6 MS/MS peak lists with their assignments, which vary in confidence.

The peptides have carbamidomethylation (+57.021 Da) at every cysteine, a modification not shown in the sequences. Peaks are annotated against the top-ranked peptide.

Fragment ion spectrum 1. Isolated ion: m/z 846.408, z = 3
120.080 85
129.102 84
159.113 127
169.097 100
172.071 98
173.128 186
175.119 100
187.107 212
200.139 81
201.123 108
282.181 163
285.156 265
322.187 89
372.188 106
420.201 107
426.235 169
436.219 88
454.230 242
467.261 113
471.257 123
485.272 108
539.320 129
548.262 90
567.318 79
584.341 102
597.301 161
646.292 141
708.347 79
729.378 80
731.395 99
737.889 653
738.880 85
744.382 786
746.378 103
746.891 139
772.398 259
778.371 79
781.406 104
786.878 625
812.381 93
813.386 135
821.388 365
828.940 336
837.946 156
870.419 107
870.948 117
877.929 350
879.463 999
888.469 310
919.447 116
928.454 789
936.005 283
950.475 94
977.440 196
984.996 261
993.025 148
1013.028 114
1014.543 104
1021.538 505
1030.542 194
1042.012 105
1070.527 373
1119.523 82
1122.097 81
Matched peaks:
175.12  y1
420.20  y3
548.26  y4
744.38  y6
646.29  y10(2+)
786.88  y13(2+)
977.44  y16(2+)
1119.52  y19(2+)
813.39  y21(3+)
187.11  b2
471.26  b5
584.34  b6
950.48  y8-H3PO4
597.30  y10-H3PO4(2+)
737.89  y13-H3PO4(2+)
778.37  y13-NH3(2+)
821.39  y14-H3PO4(2+)
877.93  y15-H3PO4(2+)
928.45  y16-H3PO4(2+)
985.00  y17-H3PO4(2+)
1042.01  y18-H3PO4(2+)
1070.53  y19-H3PO4(2+)
169.10  b2-H2O
282.18  b3-H2O
454.23  b5-NH3
567.32  b6-NH3
159.11  a2
172.07  int(GN)
173.13  int(SI-CO)
201.12  int(SI)
285.16  int(IGN)
372.19  int(SIGN)
Sequences that fit: {"VSIGNITLS[Phospho]PAISRHS[Phospho]PVQMNR": "95%"}
Calculated mass: 2536.2023 Da; Bonds covered: 11 of 21

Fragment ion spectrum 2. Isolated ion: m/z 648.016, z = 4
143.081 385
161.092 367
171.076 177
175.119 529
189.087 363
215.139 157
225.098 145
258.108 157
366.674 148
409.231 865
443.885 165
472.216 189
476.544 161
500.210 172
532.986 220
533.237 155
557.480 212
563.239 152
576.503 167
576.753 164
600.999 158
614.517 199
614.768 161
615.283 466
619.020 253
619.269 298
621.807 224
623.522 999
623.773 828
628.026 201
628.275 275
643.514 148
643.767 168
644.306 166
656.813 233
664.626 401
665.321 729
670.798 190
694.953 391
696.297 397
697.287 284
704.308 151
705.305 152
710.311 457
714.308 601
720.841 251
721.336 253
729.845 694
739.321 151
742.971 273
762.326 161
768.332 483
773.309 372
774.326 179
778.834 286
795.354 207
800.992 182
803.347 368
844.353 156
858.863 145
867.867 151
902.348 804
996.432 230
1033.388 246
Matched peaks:
175.12  y1
409.23  y3
670.80  y10(2+)
714.31  y11(2+)
476.54  y11(3+)
778.83  y12(2+)
844.35  y13(2+)
563.24  y13(3+)
697.29  y17(3+)
742.97  y18(3+)
800.99  y20(3+)
601.00  y20(4+)
189.09  b2
500.21  b5
773.31  b8
902.35  b9
1033.39  b10
621.81  y10-H3PO4(2+)
665.32  y11-H3PO4(2+)
705.31  y11-H2O(2+)
729.85  y12-H3PO4(2+)
996.43  y17-H3PO4(2+)
171.08  b2-H2O
258.11  b3-H2O
161.09  a2
472.22  a5
623.52  prec-H3PO4(4+)
643.51  prec-H2O(4+)
225.10  int(SH)
623.77  prec-H3PO4(4+) isotope
643.77  prec-H2O(4+) isotope
Sequences that fit: {"STSSHGTDEMESSSYRDRS[Phospho]PHR": "70%", "STSSHGTDEMESS[Phospho]SYRDRSPHR": "15%", "STSSHGTDEMESSS[Phospho]YRDRSPHR": "15%"}
Localization is not certain.

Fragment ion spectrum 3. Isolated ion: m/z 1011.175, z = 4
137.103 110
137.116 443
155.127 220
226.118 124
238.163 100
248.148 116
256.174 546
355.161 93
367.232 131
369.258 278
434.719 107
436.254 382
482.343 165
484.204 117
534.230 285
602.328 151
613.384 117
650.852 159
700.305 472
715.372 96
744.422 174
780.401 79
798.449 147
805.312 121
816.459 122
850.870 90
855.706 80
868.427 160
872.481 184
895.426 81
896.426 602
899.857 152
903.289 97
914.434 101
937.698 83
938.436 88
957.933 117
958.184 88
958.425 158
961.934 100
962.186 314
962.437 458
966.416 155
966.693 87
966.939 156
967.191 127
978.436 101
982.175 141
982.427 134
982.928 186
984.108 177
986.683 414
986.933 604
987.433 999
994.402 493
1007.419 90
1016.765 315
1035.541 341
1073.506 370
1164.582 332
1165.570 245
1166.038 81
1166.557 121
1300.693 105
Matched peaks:
155.13  y1
256.17  y2
369.26  y3
482.34  y4
613.38  y5
744.42  y6
872.48  y7
1035.54  y8
1164.58  y9
1300.69  y10
650.85  y10(2+)
715.37  y11(2+)
1073.51  y17(2+)
855.71  y20(3+)
1016.77  y24(3+)
367.23  b3
534.23  b4
994.40  b8
137.12  y1-H2O
238.16  y2-H2O
436.25  b4-H3PO4
700.31  b6-H3PO4
896.43  b8-H3PO4
899.86  b15-H3PO4(2+)
966.42  a8
986.68  prec-H3PO4(4+)
226.12  int(PQ)
355.16  int(PQE)
484.20  int(PQEE)
986.93  prec-H3PO4(4+) isotope
1165.57  y9 isotope
1166.56  y9 2nd isotope
Sequences that fit: {"VTR[Label:13C(6)15N(4)]S[Phospho]PS[Phospho]PVPQEEHS[Phospho]DPEMTEEEK[Label:13C(6)15N(2)]EYQMMLLTK[Label:13C(6)15N(2)]": "95%"}
Calculated mass: 4040.6783 Da; Bonds covered: 16 of 31

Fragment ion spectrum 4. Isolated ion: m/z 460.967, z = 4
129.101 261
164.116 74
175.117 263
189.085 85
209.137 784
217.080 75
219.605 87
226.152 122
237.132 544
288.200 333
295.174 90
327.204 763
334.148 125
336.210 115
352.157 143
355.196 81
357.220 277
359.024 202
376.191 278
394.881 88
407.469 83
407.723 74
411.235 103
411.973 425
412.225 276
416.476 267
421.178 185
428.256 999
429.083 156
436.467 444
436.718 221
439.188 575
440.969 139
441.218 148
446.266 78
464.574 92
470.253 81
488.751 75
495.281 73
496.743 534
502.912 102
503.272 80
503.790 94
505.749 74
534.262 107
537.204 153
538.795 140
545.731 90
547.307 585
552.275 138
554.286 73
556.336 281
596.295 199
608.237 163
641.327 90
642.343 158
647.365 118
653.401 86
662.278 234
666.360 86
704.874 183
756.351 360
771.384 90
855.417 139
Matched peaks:
175.12  y1
288.20  y2
376.19  y6(2+)
237.13  b2
352.16  b3
439.19  b4
552.28  b5
545.73  b9(2+)
357.22  y3-H3PO4
428.26  y4-H3PO4
653.40  y6-H3PO4
327.20  y6-H3PO4(2+)
488.75  y8-H3PO4(2+)
596.30  y10-H3PO4(2+)
334.15  b3-H2O
421.18  b4-H2O
534.26  b5-H2O
496.74  b9-H3PO4(2+)
209.14  a2
436.47  prec-H3PO4(4+)
226.15  int(PK)
436.72  prec-H3PO4(4+) isotope
Sequences that fit: {"HVDSLSQRS[Phospho]PKAS[Phospho]LR": "95%"}
Calculated mass: 1839.8394 Da; Bonds covered: 7 of 14

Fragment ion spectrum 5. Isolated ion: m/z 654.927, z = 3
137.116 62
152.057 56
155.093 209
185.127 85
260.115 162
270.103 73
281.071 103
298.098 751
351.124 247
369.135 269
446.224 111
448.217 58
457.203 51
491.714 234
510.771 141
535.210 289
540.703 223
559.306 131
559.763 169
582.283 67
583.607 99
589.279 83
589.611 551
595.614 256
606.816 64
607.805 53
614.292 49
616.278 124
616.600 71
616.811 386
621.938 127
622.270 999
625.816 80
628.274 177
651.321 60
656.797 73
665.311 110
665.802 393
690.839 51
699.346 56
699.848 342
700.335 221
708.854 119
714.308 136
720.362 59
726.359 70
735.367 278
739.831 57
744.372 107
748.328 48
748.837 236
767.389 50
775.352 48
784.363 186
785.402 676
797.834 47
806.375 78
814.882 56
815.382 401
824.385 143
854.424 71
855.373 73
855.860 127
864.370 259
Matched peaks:
185.13  y1
446.22  y4
559.31  y5
785.40  y7
559.76  y9(2+)
665.80  y11(2+)
797.83  y13(2+)
298.10  b2
369.14  b3
767.39  y7-H2O
854.42  y8-H3PO4
510.77  y9-H3PO4(2+)
616.81  y11-H3PO4(2+)
656.80  y11-H2O(2+)
748.84  y13-H3PO4(2+)
784.36  y14-H3PO4(2+)
864.37  y15-H3PO4(2+)
351.12  b3-H2O
535.21  b5-H3PO4
457.20  b8-H3PO4(2+)
540.70  b9-H3PO4(2+)
270.10  a2
622.27  prec-H3PO4(3+)
Sequences that fit: {"HCAPS[Phospho]PDR[Label:13C(6)15N(4)]S[Phospho]PELSSSR[Label:13C(6)15N(4)]": "99%"}
Calculated mass: 1961.7607 Da; Bonds covered: 8 of 15

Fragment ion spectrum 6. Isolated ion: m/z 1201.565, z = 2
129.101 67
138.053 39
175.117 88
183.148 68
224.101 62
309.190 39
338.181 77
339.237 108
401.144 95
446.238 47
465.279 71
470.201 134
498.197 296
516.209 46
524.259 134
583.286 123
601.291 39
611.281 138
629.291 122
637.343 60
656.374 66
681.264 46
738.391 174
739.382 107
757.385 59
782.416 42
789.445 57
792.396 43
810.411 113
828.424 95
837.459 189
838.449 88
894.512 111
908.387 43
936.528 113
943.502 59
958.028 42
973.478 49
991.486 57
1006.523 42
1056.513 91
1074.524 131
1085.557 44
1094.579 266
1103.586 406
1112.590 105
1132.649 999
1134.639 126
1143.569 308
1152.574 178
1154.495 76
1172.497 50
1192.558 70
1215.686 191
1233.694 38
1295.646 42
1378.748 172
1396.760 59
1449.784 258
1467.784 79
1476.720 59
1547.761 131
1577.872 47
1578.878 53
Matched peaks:
175.12  y1
338.18  y2
524.26  y3
637.34  y4
738.39  y5
837.46  y6
936.53  y7
1132.65  y9
1476.72  y11
1547.76  y12
943.50  y15(2+)
1215.69  y10-H3PO4
1295.65  y10-H2O
1378.75  y11-H3PO4
1449.78  y12-H3PO4
1577.87  y13-H3PO4
789.45  y13-H3PO4(2+)
894.51  y15-H3PO4(2+)
1006.52  y17-H3PO4(2+)
516.21  b5-H3PO4
629.29  b6-H3PO4
757.39  b7-H3PO4
828.42  b8-H3PO4
908.39  b8-H2O
991.49  b9-H3PO4
1172.50  b10-H3PO4
1152.57  prec-H3PO4(2+)
1192.56  prec-H2O(2+)
339.24  int(PLK)
739.38  y5 isotope
838.45  y6 isotope
1578.88  y13-H3PO4 isotope
Sequences that fit: {"EYGS[Phospho]PLKAYT[Phospho]PVVVTLWYR": "99%"}
Calculated mass: 2401.1161 Da; Bonds covered: 11 of 18

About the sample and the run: This sample is of Homo sapiens origin. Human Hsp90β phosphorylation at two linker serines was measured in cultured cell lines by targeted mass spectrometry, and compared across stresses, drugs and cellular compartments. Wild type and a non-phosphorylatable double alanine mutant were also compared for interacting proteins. Instrument = Orbitrap Fusion.